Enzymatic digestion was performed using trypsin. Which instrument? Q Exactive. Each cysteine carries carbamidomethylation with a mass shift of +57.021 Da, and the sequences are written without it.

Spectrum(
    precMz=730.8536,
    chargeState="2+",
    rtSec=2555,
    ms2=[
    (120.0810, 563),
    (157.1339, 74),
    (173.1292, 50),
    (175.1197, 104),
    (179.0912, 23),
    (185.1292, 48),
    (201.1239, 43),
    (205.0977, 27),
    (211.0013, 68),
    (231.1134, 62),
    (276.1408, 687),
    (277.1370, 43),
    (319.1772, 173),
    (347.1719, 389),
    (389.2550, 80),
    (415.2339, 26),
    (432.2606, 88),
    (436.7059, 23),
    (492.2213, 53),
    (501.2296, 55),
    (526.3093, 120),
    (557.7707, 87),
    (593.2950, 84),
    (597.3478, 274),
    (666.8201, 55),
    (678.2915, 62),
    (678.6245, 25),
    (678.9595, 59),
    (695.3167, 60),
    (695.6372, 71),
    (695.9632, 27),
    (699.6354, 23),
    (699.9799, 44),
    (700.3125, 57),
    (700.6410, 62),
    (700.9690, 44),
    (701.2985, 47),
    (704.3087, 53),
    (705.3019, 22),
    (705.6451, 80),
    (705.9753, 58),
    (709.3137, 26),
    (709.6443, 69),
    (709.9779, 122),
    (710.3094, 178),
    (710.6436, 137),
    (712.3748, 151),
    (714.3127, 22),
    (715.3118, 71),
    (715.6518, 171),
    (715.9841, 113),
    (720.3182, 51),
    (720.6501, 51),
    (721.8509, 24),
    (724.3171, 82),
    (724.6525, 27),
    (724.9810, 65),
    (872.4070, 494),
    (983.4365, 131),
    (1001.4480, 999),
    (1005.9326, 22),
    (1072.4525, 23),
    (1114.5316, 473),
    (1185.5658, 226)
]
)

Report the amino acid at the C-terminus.
R, that is, arginine.

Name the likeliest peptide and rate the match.
AGFAIECDAHLTR
Probability correct: 99%

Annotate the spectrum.
y8 1001.4480 | imm F 120.0810 | y7 872.4070 | y9 1114.5316 | b4 347.1719 | y5 597.3478 | y10 1185.5658 | a4 319.1772 | y6 712.3748 | y8-H2O 983.4365 | y4 526.3093 | y1 175.1197 | y9(2+) 557.7707 | y10(2+) 593.2950 | y3 389.2550 | int AI-CO 157.1339 | y8(2+) 501.2296 | y11(2+) 666.8201 | y8-H2O(2+) 492.2213 | int AI 185.1292 | int GF 205.0977 | precursor-H2O(2+) 721.8509 | b10 1072.4525 | y7(2+) 436.7059

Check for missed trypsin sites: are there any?
No site was missed.